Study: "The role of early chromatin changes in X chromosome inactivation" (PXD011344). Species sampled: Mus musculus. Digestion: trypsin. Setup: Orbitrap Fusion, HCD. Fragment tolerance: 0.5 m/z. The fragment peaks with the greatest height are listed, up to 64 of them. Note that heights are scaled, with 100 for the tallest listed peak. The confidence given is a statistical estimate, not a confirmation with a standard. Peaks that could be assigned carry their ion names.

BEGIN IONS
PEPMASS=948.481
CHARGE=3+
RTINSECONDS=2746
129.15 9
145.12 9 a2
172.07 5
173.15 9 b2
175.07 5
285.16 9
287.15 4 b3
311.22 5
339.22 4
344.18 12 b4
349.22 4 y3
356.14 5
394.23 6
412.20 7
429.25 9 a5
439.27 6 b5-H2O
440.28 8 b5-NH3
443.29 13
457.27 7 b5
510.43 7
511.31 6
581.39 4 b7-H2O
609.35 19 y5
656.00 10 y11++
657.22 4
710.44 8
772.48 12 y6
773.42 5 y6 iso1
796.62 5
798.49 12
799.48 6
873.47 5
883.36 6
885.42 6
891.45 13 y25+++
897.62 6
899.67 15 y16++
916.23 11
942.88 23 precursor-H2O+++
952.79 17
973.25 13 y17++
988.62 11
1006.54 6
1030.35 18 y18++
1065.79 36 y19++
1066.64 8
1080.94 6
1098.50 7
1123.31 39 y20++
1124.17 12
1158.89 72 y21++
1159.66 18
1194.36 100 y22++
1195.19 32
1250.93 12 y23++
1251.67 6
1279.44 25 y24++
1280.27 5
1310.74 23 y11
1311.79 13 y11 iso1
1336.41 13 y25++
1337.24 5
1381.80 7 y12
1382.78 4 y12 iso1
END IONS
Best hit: TANGLAADANFSNSKAPILSKYPYSSR (prob. 99%)
PTMs: none
Monoisotopic mass: 2842.4250 Da
Precursor neutral mass: 2842.421 Da